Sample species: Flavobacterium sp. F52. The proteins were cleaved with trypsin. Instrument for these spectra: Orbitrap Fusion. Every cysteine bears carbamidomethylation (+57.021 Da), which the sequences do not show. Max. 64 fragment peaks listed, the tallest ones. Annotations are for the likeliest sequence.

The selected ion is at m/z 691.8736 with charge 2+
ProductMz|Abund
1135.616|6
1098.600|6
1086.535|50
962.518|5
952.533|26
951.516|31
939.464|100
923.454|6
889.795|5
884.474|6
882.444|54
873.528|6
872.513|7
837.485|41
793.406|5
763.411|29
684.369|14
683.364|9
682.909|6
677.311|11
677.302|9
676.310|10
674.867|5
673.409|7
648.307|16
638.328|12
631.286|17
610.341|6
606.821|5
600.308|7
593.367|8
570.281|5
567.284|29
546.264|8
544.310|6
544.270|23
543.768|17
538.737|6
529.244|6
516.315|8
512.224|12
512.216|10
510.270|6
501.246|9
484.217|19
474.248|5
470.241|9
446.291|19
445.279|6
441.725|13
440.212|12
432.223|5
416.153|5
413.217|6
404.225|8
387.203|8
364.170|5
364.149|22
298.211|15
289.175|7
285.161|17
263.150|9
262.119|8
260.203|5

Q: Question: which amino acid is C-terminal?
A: Lysine (K).

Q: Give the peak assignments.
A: y7 at 837.485, y8 at 951.516, y4 at 446.291, b3 at 285.161, b6-NH3 at 676.310, prec-NH3 2+ at 683.364, a4 at 404.225, y5 at 593.367, b5 at 546.264, b5-NH3 at 529.244, y9 at 1098.600, b4 at 432.223, y10 2+ at 606.821

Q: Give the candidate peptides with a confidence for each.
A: LGNFNFPFSVLK 99%
Further peaks fit a co-eluting peptide: ALLFGPFAGFSTR (2+), giving b3 at 298.211, b4 at 445.279, y5 at 567.284, y6 at 638.328, y8 at 882.444, y9 at 939.464, y10 at 1086.535